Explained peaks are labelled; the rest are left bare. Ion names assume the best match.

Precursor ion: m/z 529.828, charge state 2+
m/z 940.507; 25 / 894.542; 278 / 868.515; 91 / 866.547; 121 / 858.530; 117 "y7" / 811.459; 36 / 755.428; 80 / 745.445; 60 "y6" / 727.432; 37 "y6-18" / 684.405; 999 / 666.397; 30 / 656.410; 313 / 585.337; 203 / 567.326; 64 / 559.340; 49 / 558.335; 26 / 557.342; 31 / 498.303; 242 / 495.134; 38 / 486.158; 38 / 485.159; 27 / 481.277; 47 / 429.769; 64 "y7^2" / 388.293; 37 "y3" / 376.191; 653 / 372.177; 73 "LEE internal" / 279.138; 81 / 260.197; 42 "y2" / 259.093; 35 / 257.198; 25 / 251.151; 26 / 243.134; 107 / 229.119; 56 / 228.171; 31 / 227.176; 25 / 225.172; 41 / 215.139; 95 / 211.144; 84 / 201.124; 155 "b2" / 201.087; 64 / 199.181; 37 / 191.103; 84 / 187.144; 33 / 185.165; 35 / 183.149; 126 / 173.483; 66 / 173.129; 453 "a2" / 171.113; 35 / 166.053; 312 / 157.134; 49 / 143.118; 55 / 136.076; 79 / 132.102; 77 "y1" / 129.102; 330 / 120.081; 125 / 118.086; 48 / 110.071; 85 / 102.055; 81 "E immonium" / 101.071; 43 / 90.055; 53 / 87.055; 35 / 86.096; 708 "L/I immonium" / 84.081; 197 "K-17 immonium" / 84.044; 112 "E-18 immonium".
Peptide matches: {"SILEEVKKL": "60%", "LSLIDEKLK": "35%"}
The evidence is split between these peptides.
Precursor neutral mass: 1057.641 Da

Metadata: Taxonomy: Homo sapiens. The sample: run type: fraction series; strain: SK-N-MC expressing HLA-A*02:01; material: cells; health: Ewing sarcoma; treatment: interferon gamma; dose: 100 IU/mL; time: 24 h; extract: HLA class I peptides (bb7.2 immunoprecipitation); fraction: 9. Which protease was used? None; the peptides were measured undigested. Acquisition: HCD on Orbitrap Fusion.